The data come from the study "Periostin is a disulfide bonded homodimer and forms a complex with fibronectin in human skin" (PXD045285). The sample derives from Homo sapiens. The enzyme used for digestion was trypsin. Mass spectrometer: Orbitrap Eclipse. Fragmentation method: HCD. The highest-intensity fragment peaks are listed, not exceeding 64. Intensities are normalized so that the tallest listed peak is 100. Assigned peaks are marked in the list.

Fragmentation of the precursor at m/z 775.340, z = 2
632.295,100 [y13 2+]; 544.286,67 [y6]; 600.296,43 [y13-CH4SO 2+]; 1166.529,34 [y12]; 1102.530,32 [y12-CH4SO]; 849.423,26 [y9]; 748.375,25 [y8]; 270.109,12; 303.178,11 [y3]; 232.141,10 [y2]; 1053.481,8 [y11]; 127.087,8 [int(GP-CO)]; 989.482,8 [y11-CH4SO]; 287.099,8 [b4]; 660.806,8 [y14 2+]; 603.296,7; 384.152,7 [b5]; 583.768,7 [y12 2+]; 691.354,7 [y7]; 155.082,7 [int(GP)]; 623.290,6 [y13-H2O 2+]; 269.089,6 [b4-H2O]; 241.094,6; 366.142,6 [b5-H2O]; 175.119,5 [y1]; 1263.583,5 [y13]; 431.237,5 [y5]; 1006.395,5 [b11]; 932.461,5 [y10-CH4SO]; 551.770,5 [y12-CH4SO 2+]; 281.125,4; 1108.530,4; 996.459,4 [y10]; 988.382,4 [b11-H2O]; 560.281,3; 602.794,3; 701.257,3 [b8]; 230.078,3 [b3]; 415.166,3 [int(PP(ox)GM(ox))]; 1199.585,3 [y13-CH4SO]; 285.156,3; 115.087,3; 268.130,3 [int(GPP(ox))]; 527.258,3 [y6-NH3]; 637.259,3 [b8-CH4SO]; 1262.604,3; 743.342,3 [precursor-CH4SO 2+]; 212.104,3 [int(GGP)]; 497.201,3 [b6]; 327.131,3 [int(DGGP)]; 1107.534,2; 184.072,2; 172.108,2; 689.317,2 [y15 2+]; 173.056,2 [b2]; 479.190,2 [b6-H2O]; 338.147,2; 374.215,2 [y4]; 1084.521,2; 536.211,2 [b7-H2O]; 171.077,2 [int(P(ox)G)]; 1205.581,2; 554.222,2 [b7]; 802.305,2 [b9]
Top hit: GDGGPP(ox)GM(ox)TGFP(ox)GAAGR (good)
Modifications: oxidation on P6, oxidation on M8 and oxidation on P12; Elemental formula: C63H96N20O24S; Calculated monoisotopic mass: 1548.6627 Da; Intensity explained: 89%; Bonds covered: 15 of 16; Protein match: Collagen alpha-2(I) chain (COL1A2, P08123); Residues: 778-794; Organism: Homo sapiens; Observed mass: 1548.665 Da